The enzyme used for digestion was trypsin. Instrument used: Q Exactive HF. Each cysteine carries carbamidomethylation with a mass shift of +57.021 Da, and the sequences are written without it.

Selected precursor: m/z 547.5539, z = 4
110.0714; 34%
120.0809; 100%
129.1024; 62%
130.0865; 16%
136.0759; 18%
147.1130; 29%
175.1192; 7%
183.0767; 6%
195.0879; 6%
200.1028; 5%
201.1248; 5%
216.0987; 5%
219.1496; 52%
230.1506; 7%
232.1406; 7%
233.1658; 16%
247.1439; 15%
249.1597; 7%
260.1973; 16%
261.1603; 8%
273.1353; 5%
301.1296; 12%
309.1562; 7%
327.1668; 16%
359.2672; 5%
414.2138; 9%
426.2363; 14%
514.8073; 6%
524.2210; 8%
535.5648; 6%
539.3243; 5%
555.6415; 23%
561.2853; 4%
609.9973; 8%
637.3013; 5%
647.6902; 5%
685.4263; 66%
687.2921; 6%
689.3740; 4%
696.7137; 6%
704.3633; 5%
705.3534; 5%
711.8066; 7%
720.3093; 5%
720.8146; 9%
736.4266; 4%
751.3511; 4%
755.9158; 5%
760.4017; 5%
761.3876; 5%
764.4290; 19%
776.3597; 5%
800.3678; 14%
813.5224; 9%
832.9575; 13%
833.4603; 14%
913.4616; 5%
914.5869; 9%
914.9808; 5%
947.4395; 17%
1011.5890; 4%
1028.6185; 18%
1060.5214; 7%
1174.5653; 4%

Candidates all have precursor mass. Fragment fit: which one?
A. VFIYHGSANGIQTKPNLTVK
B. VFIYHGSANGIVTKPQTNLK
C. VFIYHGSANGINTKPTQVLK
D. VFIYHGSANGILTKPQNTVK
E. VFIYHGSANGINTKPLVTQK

Best fit: C
b and y ions that find a matching peak: 10 for A, 11 for B, 15 for C, 10 for D and 12 for E.

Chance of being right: 99%
What each peak is: 110.07 = imm(H), 120.08 = imm(F), 129.10 = y1-18, 130.09 = y1-17, 136.08 = imm(Y), 147.11 = y1, 195.09 = int. HG, 216.10 = int. NT, 219.15 = a2, 230.15 = int. TK, 233.17 = int. FI-28, 247.14 = b2, 260.20 = y2, 261.16 = int. FI, 273.14 = int. YH-28, 301.13 = int. YH, 309.16 = int. PTQ-18, 327.17 = int. PTQ, 359.27 = y3, 414.21 = int. IYH, 426.24 = int. PTQV, 514.81 = y9^2+, 555.64 = y16^3+, 561.29 = int. FIYH, 610.00 = y17^3+, 647.69 = y18^3+, 685.43 = y6, 696.71 = y19^3+, 755.92 = y15-17^2+, 764.43 = y15^2+, 813.52 = y7, 832.96 = y16^2+, 833.46 = y16^2+ isotope, 914.98 = b17^2+, 1011.59 = y9-17, 1028.62 = y9